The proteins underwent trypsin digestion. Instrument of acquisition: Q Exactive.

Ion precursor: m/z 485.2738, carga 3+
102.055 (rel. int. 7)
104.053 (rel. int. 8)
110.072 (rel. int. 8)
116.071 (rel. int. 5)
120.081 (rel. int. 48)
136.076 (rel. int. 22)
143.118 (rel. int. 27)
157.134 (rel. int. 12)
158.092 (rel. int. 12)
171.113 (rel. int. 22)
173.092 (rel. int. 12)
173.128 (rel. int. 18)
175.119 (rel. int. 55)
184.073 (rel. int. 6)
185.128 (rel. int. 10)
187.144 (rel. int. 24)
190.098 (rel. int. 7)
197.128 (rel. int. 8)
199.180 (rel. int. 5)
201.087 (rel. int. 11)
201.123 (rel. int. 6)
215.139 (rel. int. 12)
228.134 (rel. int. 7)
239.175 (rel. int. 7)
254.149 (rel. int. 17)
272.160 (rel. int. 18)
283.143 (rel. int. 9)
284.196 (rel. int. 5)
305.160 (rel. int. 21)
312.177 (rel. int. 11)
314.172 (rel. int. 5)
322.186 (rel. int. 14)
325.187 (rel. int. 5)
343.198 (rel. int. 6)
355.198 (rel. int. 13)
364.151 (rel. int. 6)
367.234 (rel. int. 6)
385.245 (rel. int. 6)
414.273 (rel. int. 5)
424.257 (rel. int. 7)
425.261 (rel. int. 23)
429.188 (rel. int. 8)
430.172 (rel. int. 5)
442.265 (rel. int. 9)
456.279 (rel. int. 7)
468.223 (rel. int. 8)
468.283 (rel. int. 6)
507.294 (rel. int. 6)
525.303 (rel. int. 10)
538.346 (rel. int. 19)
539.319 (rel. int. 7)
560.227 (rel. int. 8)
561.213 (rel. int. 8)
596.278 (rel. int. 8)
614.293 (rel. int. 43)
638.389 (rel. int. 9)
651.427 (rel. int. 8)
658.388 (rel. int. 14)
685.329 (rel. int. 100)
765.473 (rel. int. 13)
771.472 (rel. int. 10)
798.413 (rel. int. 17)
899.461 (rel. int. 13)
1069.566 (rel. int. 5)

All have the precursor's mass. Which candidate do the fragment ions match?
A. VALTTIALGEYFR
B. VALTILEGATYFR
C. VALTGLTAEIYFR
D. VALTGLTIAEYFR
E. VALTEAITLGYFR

Option D: VALTGLTIAEYFR. The counts of b and y ions that match are 7 for A, 6 for B, 9 for C, 11 for D and 6 for E.

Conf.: secure
Fragment annotation:
y1	175.119
y2	322.186
y4	614.293
y5	685.329
y6	798.413
y7	899.461
y9	1069.566
b2	171.113
b3	284.196
b4	385.245
b5	442.265
y1-17	158.092
y2-17	305.160
y3-17	468.223
y4-18	596.278
b4-18	367.234
b5-18	424.257
b7-18	638.389
a2	143.118
a5	414.273
int AL-28	157.134
int AE-28	173.092
int AL	185.128
int LT-28	187.144
int LT-18	197.128
int AE	201.087
int LT	215.139
int LTG-18	254.149
int LTG	272.160
int IAE	314.172
int ALTG	343.198
int AEY	364.151
imm E	102.055
imm F	120.081
imm Y	136.076